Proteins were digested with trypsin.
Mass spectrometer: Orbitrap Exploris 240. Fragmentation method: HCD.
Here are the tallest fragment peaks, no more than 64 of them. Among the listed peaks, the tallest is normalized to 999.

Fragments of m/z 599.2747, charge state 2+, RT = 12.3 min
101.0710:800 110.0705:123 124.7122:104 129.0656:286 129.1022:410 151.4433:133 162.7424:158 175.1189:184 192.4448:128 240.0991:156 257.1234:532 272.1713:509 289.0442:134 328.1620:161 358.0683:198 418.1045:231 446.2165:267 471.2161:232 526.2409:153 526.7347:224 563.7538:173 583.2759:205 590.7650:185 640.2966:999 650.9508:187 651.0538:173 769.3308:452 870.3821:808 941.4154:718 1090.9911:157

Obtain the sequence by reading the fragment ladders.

The precursor's neutral mass is 1196.535 Da, given m/z 599.2747 and charge 2+.

y series, read from the C-terminus, starting from water plus a proton (19.018):
y1 175.1189: +156.1011 = R
y2 272.1713: +97.0524 = P
y? 446.2165: +174.0452 = perhaps S + S
y? 583.2759: +137.0594 = H
y? 640.2966: +57.0207 = G
y? 769.3308: +129.0342 = E
y? 870.3821: +101.0513 = T
y? 941.4154: +71.0333 = A
Subtract the last y ion from the whole peptide (MH+): 256.13 = perhaps Q + Q

Take a proton (1.007) as the start and read the b series from the N-terminus:
b? 129.0656: +128.0583 = a gap that could be Q, or A + G
b? 257.1234: +128.0578 = Q
b? 328.1620: +71.0386 = A

Putting the steps together: [gap 128.0583]QATEGH[gap 174.0452]PR. This is not a full sequence.

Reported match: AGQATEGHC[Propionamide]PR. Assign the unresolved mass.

128.0583 = AG (calculated 128.059)
174.0452 = C[Propionamide] (calculated 174.046)
Total: 1196.536 Da calculated, 1196.535 Da from the precursor.

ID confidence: 90%
Labelled peaks: 101.0710 is a2 | 110.0705 is immonium H | 129.0656 is b2 | 175.1189 is y1 | 240.0991 is b3-17 | 257.1234 is b3 | 272.1713 is y2 | 328.1620 is b4 | 446.2165 is y3 | 471.2161 is y8^2 | 526.2409 is y9-18^2 | 526.7347 is y9-17^2 | 563.7538 is y10^2 | 583.2759 is y4 | 590.7650 is precursor-17^2 | 640.2966 is y5 | 769.3308 is y6 | 870.3821 is y7 | 941.4154 is y8